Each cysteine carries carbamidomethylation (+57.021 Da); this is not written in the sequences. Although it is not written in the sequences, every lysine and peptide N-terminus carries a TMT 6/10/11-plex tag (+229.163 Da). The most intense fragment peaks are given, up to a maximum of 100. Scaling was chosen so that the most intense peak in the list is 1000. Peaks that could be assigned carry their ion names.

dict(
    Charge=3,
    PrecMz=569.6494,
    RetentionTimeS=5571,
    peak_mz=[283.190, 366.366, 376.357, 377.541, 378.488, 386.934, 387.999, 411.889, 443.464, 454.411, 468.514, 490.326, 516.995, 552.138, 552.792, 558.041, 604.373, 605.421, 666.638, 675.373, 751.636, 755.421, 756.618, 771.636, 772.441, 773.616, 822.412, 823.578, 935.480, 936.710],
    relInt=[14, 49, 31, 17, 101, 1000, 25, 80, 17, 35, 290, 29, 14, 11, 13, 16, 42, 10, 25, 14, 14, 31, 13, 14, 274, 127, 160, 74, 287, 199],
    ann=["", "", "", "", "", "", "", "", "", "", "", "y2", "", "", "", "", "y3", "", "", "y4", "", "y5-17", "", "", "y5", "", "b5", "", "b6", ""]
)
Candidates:
1) FVDCAIPANNK | firm
Elemental formula: C70[13C]8H125N17[15N]2O21S
Calculated mass: 1705.9227 Da
Precursor mass error: +2.1 ppm
Share of listed intensity explained: 28%
Backbone bonds with an ion: 5 of 10
Protein's organism: Paratrimastix pyriformis
Order not fixed by the main ion series: F1-A5, N10-K11

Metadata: The sample was taken from Paratrimastix pyriformis. Conditions of this sample: material: cells; tmt channels: differential centrifugation subcellular fractions (LOPIT). Proteins were proteolysed with trypsin. Spectra were acquired by CID fragmentation; the instrument was Orbitrap Fusion.